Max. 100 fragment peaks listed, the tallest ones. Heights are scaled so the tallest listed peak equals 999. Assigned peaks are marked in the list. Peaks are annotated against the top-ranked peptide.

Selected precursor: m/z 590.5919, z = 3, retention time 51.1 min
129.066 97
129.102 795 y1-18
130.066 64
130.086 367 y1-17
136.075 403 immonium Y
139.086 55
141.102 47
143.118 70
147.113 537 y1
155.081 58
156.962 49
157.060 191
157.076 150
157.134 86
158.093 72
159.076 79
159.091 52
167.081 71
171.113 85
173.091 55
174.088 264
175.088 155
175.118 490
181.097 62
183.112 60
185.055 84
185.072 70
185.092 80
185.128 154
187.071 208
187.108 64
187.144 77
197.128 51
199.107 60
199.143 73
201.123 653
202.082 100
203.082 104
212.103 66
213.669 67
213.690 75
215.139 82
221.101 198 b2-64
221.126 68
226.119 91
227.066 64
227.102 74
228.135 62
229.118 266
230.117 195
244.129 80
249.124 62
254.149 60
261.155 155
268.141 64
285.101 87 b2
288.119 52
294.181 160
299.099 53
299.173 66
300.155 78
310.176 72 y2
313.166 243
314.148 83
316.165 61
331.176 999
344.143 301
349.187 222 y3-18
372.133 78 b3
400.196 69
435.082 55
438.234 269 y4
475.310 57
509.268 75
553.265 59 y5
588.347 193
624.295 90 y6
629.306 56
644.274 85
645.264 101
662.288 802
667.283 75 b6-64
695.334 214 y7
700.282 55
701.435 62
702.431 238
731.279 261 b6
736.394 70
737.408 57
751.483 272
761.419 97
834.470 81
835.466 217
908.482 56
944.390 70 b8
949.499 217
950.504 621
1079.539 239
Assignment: HM(+15.99)SPFDVNMAADAGYK (confidence 0.99)
Mods: oxidation on M2
Chemical formula: C76H112N20O25S2
Calculated monoisotopic mass: 1768.7549 Da
Precursor mass error: -0.6 ppm
Matched intensity: 25%
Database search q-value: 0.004
Residues whose order the peaks leave open: H1-M2, P4-D6, V7-N8, A13-G14

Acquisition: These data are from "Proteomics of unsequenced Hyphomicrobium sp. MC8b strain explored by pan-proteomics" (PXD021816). Material from Hyphomicrobium sp. MC8b was analysed. Sample details: strain: MC8b; material: cells; medium: mineral minimal medium; time: exponential phase; genome: PRJEB40967. The peptides come from proteins digested with trypsin. For these measurements the instrument was Q Exactive HF.